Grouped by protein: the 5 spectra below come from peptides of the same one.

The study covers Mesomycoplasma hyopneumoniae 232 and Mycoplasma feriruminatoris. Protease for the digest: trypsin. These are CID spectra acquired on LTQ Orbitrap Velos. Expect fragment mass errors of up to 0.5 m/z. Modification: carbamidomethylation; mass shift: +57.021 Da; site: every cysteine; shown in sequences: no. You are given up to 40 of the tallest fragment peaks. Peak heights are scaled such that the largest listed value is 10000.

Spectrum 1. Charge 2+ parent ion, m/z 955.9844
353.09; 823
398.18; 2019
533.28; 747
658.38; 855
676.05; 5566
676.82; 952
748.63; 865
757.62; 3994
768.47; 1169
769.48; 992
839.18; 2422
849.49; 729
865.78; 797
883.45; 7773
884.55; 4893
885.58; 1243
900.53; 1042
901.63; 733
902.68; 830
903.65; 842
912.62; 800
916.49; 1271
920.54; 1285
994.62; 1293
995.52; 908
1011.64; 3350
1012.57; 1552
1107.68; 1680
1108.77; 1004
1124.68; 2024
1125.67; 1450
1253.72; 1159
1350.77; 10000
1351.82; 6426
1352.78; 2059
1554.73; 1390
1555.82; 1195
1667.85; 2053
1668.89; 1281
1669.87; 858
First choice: AYYYPEIKPQGEDLPK
Confidence: 99%
Annotated peaks:
ion	m/z
y12	1350.77
y8	883.45
y12 iso1	1351.82
y12++	676.05
y8 iso1	884.55
y13++	757.62
y9	1011.64
y14++	839.18
b14	1667.85
y10	1124.68
b3	398.18
y10-NH3 or b9-H2O	1107.68
y9 iso1	1012.57
b13	1554.73
y9-NH3	994.62
y15++	920.54
b14 iso1	1668.89
b13 iso1	1555.82
y7-H2O	768.47
y11	1253.72
b7	900.53
y9-NH3 iso1	995.52
y13-H2O++	748.63
b5 or y6	658.38
a4	533.28
b7 iso1	901.63

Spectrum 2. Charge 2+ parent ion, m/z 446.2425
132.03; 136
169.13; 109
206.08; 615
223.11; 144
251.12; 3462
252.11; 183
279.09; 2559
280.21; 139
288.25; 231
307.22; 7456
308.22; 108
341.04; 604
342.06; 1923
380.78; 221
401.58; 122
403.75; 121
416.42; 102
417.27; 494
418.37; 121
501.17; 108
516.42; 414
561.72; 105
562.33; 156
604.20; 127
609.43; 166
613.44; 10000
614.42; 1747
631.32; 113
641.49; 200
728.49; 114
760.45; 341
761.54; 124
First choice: MFPVELR
Confidence: 99%
Annotated peaks:
ion	m/z
y5	613.44
y5++	307.22
a2	251.12
b2	279.09
y5 iso1	614.42
y3	417.27
y4	516.42
y6	760.45
y2	288.25
y6++	380.78
y6 iso1	761.54
y3 iso1	418.37

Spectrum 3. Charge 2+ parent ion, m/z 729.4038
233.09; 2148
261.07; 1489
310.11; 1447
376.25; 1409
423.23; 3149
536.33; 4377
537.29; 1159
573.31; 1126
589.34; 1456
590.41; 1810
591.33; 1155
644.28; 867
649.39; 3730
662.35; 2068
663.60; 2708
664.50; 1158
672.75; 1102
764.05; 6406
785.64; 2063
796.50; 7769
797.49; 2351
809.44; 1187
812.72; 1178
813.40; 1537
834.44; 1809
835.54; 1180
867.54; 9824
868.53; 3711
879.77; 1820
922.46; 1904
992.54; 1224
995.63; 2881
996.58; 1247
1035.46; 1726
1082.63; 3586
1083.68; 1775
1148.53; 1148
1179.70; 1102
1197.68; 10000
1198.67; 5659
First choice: LFDSQAFIILYK
Confidence: 99%
Annotated peaks:
ion	m/z
y10	1197.68
y7	867.54
y6	796.50
y10 iso1	1198.67
y4	536.33
y5	649.39
y7 iso1	868.53
y9	1082.63
y3	423.23
y8	995.63
y6 iso1	797.49
a2	233.09
b6	662.35
b8	922.46
y10-H2O++	590.41
y9 iso1	1083.68
b9	1035.46
b2	261.07
y2	310.11
b3	376.25
y8 iso1	996.58
b7	809.44
y4 iso1	537.29
b10	1148.53
b5-H2O	573.31
y10-H2O	1179.70
b6-H2O	644.28

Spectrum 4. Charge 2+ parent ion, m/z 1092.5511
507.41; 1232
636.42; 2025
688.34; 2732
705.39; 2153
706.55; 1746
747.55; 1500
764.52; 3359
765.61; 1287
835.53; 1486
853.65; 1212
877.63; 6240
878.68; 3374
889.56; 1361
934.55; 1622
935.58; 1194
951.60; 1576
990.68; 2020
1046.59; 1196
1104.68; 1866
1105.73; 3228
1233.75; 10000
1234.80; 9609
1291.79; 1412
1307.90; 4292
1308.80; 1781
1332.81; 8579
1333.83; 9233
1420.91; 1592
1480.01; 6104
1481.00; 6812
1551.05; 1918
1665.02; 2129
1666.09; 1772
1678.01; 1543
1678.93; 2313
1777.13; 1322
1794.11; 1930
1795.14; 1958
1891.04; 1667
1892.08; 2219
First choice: NYIENAFVENILQENVFK
Confidence: 99%
Annotated peaks:
ion	m/z
y10	1233.75
y10 iso1	1234.80
y11	1332.81
y12 iso1	1481.00
y7	877.63
y12	1480.01
b11	1307.90
y7 iso1	878.68
y6	764.52
b6-NH3	688.34
b16 iso1	1892.08
b6	705.39
y14	1665.02
y5	636.42
y8	990.68
y15 iso1	1795.14
y15	1794.11
y13	1551.05
y9	1104.68
b11 iso1	1308.80
y14 iso1	1666.09
b16	1891.04
b8-NH3	934.55
b12	1420.91
b8	951.60
b14	1678.01
y6-NH3	747.55
b7-NH3	835.53
y6 iso1	765.61
y4	507.41
b8-NH3 iso1	935.58

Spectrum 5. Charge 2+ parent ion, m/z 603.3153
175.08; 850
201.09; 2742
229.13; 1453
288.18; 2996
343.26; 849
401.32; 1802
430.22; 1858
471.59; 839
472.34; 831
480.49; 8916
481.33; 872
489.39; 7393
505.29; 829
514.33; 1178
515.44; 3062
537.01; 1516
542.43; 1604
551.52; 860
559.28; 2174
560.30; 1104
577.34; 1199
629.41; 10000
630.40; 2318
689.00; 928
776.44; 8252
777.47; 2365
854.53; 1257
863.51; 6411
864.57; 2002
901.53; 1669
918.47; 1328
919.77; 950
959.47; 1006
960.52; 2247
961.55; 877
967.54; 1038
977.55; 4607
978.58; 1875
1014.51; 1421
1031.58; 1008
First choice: DLNSFNNLLR
Confidence: 99%
Annotated peaks:
ion	m/z
y5	629.41
y8-H2O++	480.49
y6	776.44
y8++	489.39
y7	863.51
y8	977.55
y4	515.44
y2	288.18
a2	201.09
y6 iso1	777.47
y5 iso1	630.40
y8-NH3	960.52
b5-H2O	559.28
y7 iso1	864.57
y8 iso1	978.58
b4	430.22
y3	401.32
b8-NH3	901.53
y9-H2O++	537.01
b2	229.13
b9-NH3	1014.51
b8	918.47
b5	577.34
b9	1031.58
y8-NH3 iso1	961.55
y1	175.08
b3	343.26

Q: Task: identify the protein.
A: P60-like lipoprotein (mhp364, Q600U0, Mesomycoplasma hyopneumoniae).

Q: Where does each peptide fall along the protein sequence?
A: NYIENAFVENILQENVFK (53-70), LFDSQAFIILYK (140-151), DLNSFNNLLR (246-255), MFPVELR (343-349), AYYYPEIKPQGEDLPK (423-438).

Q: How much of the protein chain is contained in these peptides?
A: Coverage: 63 of 532 residues, 12%.